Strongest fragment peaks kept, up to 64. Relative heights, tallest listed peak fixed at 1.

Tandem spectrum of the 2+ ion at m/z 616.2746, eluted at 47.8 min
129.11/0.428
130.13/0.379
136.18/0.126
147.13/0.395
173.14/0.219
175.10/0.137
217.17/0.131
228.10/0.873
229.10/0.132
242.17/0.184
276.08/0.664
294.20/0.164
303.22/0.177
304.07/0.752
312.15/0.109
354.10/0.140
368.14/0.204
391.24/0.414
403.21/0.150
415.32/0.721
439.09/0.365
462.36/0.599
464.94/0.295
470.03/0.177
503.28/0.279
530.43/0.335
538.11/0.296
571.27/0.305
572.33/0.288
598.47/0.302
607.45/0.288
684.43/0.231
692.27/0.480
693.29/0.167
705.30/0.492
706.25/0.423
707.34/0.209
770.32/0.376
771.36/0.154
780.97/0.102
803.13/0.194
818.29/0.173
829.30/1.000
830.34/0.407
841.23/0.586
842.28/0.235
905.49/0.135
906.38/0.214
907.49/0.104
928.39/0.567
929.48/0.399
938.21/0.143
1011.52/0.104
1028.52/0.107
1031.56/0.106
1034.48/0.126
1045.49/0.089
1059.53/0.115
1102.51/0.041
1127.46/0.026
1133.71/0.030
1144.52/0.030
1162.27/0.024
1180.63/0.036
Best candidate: [+57.0215]-DMVHDDAPFK
ID confidence: 65%
Next best: D[+57.0215]MVHDDAPFK (25%)
Neutral mass: 1230.535 Da
Peak assignments (best match): 129.11 is y(1)-H2O; 147.13 is y(1); 173.14 is b(1); 276.08 is a(2); 294.20 is y(2); 304.07 is b(2); 391.24 is y(3); 403.21 is b(3); 415.32 is y(7)^2; 462.36 is y(4); 464.94 is y(8)^2; 530.43 is y(9)^2; 607.45 is parent-H2O^2; 692.27 is y(6); 693.29 is y(6)+i; 770.32 is b(6); 771.36 is b(6)+i; 829.30 is y(7); 830.34 is y(7)+i; 841.23 is b(7); 842.28 is b(7)+i; 928.39 is y(8); 929.48 is y(8)+i; 938.21 is b(8); 1059.53 is y(9)

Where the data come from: The analysed material came from Danio rerio. Peptides were produced with trypsin as the protease. Mass spectrometer: LTQ Orbitrap. Fragmentation method: HCD. The fragment scans are low resolution (about ±0.5 m/z).